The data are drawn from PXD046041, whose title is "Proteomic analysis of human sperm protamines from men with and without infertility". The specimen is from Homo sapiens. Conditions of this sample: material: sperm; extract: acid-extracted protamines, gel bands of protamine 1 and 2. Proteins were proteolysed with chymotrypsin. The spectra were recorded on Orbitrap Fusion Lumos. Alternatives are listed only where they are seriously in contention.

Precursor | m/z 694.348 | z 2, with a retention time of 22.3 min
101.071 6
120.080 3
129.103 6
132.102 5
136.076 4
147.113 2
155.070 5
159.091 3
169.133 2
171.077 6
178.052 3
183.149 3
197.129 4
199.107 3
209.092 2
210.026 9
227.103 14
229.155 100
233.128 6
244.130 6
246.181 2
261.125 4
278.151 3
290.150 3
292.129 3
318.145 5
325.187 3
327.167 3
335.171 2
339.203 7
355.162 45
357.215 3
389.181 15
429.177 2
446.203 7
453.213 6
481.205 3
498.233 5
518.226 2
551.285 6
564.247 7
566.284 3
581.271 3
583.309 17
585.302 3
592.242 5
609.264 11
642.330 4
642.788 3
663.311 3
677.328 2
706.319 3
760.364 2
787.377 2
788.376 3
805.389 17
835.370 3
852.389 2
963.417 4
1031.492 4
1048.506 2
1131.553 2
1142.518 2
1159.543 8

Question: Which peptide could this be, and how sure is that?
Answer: {"YGPYQPVPEQPL": "99%"}

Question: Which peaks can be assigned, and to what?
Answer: 132.10 -> y1 +L; 229.16 -> y2 +P; 357.22 -> y3 +Q; 583.31 -> y5 +PE; 318.15 -> b3 +YGP; 481.21 -> b4 +Y; 609.26 -> b5 +Q; 706.32 -> b6 +P; 805.39 -> b7 +V; 1031.49 -> b9 +PE; 1159.54 -> b10 +Q; 339.20 -> y3-18; 566.28 -> y5-17; 592.24 -> b5-17; 787.38 -> b7-18; 1142.52 -> b10-17; 290.15 -> a3; 453.21 -> a4; 581.27 -> a5; 1131.55 -> a10; 169.13 -> int(PV-28); 197.13 -> int(PV); 199.11 -> int(PE-28); 209.09 -> int(PE-18); 227.10 -> int(PE); 233.13 -> int(PY-28); 261.13 -> int(PY); 292.13 -> int(YQ); 325.19 -> int(QPV); 355.16 -> int(PEQ); 389.18 -> int(PYQ); 446.20 -> int(GPYQ); 551.29 -> int(PVPEQ); 585.30 -> int(PYQPV); 101.07 -> Imm-Q; 136.08 -> Imm-Y